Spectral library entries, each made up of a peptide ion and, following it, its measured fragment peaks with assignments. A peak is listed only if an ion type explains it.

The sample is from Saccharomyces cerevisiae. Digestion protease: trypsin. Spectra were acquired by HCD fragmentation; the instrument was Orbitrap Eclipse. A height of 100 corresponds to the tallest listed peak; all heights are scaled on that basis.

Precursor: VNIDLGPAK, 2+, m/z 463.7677
214.117 = 61 <b2>
372.222 = 61 <y4>
485.305 = 81 <y5>
600.334 = 100 <y6>
713.415 = 79 <y7>
Confidence: 0.99

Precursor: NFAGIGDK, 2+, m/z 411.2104
234.122 = 75 <a2>
262.140 = 17 <y2>
301.149 = 10 <y3-H2O>
319.160 = 45 <y3>
432.248 = 26 <y4>
489.264 = 86 <y5>
560.302 = 100 <y6>
Confidence: 0.99

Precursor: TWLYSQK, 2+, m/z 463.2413
159.091 = 9 <W immonium>
249.159 = 12 <internal LY-CO>
257.160 = 6 <y2-H2O>
258.145 = 13 <y2-NH3>
260.139 = 80 <a2>
275.169 = 9 <y2>
277.154 = 8 <internal LY>
288.134 = 47 <b2>
362.203 = 44 <y3>
525.266 = 33 <y4>
638.350 = 100 <y5>
824.430 = 9 <y6>
Confidence: 0.99

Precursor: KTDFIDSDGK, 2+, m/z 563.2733
186.123 = 11 <y2-H2O>
204.133 = 48 <y2>
319.160 = 8 <y3>
345.179 = 8 <b3>
406.191 = 31 <y4>
521.221 = 29 <y5>
554.270 = 32 <precursor-H2O^2>
605.318 = 12 <b5>
634.304 = 20 <y6>
720.354 = 16 <b6>
781.371 = 29 <y7>
922.413 = 28 <b8>
979.432 = 28 <b9>
997.448 = 100 <y9>
Confidence: 0.99